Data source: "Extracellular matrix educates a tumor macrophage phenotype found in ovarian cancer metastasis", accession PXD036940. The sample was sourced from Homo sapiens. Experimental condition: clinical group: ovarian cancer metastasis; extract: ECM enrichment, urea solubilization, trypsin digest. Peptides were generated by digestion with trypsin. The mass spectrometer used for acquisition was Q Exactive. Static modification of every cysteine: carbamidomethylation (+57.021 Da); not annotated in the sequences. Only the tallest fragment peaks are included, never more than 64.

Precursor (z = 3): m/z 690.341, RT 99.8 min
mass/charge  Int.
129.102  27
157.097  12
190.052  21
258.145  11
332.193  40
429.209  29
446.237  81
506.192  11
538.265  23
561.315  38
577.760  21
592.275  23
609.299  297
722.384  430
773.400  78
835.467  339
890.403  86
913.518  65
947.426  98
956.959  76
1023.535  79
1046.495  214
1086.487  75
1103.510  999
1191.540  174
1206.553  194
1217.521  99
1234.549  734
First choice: [Carbamyl]-ITFRPDSADGMLLYNGQK (confidence 90%)
Formula: C90H141N25O29S
Monoisotopic mass: 2068.0048 Da
Explained intensity: 89%
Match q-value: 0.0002
Protein: Basement membrane-specific heparan sulfate proteoglycan core protein (HSPG2, P98160)
Residues: 3690-3707
Precursor neutral mass: 2068.001 Da
Residues the ladder does not order: F3-R4, P5-D6, S7-D9, G16-K18
Peaks accounted for:
129.102: a1
157.097: b1
258.145: b2
332.193: y3
429.209: y4-NH3
446.237: y4
561.315: b4
592.275: y5-NH3
609.299: y5
722.384: y6
773.400: b6
835.467: y7
956.959: y17^2
1023.535: y9
1046.495: b9
1086.487: b10-NH3
1103.510: b10
1206.553: a11
1217.521: b11-NH3
1234.549: b11